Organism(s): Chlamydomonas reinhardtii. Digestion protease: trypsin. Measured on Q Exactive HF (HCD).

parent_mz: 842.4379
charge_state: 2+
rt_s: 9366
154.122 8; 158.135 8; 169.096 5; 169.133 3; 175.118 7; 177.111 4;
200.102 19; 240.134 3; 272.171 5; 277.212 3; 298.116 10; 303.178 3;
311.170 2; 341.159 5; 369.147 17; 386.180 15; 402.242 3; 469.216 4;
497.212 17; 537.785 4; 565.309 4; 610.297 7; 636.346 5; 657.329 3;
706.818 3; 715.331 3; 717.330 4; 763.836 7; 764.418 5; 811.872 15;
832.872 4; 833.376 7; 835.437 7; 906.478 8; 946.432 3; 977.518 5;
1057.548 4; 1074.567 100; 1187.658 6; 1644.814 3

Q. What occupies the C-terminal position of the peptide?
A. R = arginine.

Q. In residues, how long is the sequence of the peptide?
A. 15 residues.

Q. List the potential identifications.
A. (-17.03)-QWAQLPAAAQAYVQR (confident)

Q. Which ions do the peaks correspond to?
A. y10 = 1074.567, AQ internal = 200.102, b4 = 497.212, WAQ internal = 386.180, b2 = 298.116, y8 = 906.478, y7 = 835.437, b5 = 610.297, y1 = 175.118, y11 = 1187.658, PA internal = 169.096, y5 = 636.346, a3 = 341.159, y9 = 977.518, y4 = 565.309, y10-17 = 1057.548, y10^2+ = 537.785, a4 = 469.216, y3 = 402.242, PAA internal = 240.134, y2 = 303.178, PAAA internal = 311.170

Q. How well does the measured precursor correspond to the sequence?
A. The calculated m/z comes out at 842.4337, for an error of +5.0 ppm.

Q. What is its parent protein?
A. Adenylosuccinate synthetase, chloroplastic (PURA, A8IW34), residues 419 to 433.

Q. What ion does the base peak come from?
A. The ion at m/z 1074.567 is y10, corresponding to the last 10 residues (PAAAQAYVQR), charge 1+.

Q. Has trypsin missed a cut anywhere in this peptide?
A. Missed cleavages: none.